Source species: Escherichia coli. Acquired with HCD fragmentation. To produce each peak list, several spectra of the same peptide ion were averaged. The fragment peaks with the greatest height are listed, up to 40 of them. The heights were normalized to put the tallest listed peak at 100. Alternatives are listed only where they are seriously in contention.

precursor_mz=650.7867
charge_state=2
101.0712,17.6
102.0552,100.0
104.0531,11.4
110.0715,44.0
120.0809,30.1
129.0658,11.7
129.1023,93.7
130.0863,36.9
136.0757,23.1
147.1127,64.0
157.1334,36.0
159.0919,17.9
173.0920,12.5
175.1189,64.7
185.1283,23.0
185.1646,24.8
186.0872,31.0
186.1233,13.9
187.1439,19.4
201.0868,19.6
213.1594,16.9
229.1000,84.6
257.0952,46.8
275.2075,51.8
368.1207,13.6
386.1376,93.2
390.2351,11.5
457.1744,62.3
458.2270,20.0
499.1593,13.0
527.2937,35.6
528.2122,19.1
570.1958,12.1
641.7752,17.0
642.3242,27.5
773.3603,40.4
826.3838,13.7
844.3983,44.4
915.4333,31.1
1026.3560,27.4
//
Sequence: C[Pyro-carbamidomethyl]LEAAMDHDKK
Certainty: confident, 99%
Other candidates: -
Modified residues: cyclised carbamidomethylation on C1
Calculated mass: 1299.5588 Da
Intensity explained: 74%
Residues the ladder does not order: C1-L2
Peak labels: 102.06 [imm. E], 104.05 [imm. M], 110.07 [imm. H], 129.10 [y1-H2O], 130.09 [y1-NH3], 147.11 [y1], 173.09 [internal EA-CO], 201.09 [internal EA], 229.10 [a2], 257.10 [b2], 275.21 [y2], 368.12 [internal DHD], 386.14 [b3], 390.24 [y3], 457.17 [b4], 499.16 [internal MDHD], 527.29 [y4], 528.21 [b5], 641.78 [p-H2O^2], 642.32 [y5], 773.36 [y6], 826.38 [y7-H2O], 844.40 [y7], 915.43 [y8], 1026.36 [b9]